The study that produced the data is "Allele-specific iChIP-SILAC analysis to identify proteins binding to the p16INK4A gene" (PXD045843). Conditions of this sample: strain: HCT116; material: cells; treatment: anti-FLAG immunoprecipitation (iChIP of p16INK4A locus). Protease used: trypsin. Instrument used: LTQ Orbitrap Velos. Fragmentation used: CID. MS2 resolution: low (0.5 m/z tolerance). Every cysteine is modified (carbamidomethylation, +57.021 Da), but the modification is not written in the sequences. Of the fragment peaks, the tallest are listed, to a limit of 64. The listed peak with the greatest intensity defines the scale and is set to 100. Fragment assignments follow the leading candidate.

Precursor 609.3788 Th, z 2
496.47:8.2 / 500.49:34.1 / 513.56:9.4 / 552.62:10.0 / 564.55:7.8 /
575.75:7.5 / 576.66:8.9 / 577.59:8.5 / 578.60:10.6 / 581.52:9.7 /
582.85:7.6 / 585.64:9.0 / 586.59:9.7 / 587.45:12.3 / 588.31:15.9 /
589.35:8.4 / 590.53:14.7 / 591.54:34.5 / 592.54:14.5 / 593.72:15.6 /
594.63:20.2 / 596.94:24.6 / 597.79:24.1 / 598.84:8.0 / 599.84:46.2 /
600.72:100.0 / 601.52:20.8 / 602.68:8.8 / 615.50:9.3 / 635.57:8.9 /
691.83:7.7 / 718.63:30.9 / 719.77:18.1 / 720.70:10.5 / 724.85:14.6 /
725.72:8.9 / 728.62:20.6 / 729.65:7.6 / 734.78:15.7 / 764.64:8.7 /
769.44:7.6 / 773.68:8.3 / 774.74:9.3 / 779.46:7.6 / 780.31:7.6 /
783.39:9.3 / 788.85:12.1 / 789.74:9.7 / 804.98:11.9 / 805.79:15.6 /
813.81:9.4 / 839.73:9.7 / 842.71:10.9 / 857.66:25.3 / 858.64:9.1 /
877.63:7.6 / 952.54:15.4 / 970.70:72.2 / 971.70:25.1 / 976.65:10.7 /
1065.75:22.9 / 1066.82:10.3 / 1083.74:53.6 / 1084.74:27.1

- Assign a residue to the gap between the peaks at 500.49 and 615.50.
  The residue matching the gap of 115.01 is aspartate (D), residue mass 115.03.

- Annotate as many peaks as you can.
  500.49 y4; 615.50 y5; 728.62 y6; 857.66 y7; 970.70 y8; 1083.74 y9; 718.63 b6; 1065.75 b9; 586.59 b5-17; 600.72 precursor-18^2+; 719.77 b6 M+1; 729.65 y6 M+1; 858.64 y7 M+1; 971.70 y8 M+1; 1066.82 b9 M+1; 1084.74 y9 M+1

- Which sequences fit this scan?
  K[+6.0201]LLELDSFLK[+6.0201] (prob. 0.99)